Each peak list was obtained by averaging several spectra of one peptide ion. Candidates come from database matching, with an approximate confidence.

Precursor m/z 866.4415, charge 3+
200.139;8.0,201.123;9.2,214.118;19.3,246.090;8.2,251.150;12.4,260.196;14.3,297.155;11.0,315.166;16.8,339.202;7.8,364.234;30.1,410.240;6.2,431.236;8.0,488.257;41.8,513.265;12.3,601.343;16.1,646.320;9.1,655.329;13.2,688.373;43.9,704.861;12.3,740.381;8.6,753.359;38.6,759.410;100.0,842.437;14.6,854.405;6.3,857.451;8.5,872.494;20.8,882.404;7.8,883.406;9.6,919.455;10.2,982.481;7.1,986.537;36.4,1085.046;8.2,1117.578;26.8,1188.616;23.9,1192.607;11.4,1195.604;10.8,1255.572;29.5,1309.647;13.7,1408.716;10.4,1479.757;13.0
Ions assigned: 431.236 [y4], 488.257 [y5 +G], 601.343 [y6 +L], 688.373 [y7 +S], 759.410 [y8 +A], 872.494 [y9 +I], 1192.607 [y24²⁺], 214.118 [b2 +VN], 315.166 [b3 +T], 842.437 [b7], 1195.604 [b12], 1309.647 [b13 +N], 655.329 [b13²⁺], 1408.716 [b14 +V], 704.861 [b14²⁺], 1479.757 [b15 +A], 740.381 [b15²⁺], 297.155 [b3-H2O], 410.240 [b4-H2O], 646.320 [b13-H2O²⁺], 854.405 [b17-H2O²⁺], 201.123 [internal SL]
Best hit: VNTIEERPGGAANVAMN[Deamidated]IASLGANAR
Reliability: 95%
Mods: deamidation on N17
Formula: C107H181N35O38S
Bond coverage: 13 of 25
Protein: Bifunctional protein HldE (hldE, P76658)
Protein positions: 43-68
Residues the ladder does not order: V1-N2, I4-R7, P8-A12, M16-N17, A23-R26

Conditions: Sample origin: Escherichia coli. Which fragmentation method? HCD.